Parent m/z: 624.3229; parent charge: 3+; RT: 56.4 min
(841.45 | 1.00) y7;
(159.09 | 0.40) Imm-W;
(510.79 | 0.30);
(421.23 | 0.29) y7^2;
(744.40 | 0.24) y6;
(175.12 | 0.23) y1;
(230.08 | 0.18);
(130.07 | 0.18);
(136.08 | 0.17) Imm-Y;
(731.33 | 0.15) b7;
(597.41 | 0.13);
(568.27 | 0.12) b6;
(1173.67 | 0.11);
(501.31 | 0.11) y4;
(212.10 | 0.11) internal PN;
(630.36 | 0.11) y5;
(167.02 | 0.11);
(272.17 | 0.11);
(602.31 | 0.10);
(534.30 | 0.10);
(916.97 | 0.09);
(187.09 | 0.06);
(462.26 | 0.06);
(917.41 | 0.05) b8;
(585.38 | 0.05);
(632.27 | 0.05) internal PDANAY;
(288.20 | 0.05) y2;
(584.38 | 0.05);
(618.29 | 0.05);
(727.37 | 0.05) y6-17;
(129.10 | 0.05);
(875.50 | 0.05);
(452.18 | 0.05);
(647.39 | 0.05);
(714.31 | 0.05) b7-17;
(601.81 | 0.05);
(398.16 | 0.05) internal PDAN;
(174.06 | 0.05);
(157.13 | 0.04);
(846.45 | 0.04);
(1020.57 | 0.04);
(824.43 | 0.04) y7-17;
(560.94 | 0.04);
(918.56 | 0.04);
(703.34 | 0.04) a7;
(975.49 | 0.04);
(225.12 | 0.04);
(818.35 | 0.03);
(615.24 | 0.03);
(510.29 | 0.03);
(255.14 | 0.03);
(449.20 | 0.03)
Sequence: VPDANAYWLPNENVIR, secure, 99%
Molecular formula: C85H127N23O25; Precursor error: +5.1 ppm; Cleavages seen: 9 of 15; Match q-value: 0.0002; Source protein: Dihydrolipoyllysine-residue acetyltransferase component of pyruvate dehydrogenase complex, mitochondrial (LAT1, P12695); Residues: 322-337; Observed mass: 1869.947 Da; Order not shown by the fragments: V1-A6, N13-V14

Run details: Sampled organism(s): Saccharomyces cerevisiae. Experimental condition: strain: BY4741; material: cells; genotype: ARD1-protein A tagged; treatment: bait Ard1p (NatA); extract: IgG affinity purification of translating ribosomes (sel-TRAP). Proteins were digested with trypsin. Fragmentation was carried out by HCD, with Q Exactive as the instrument.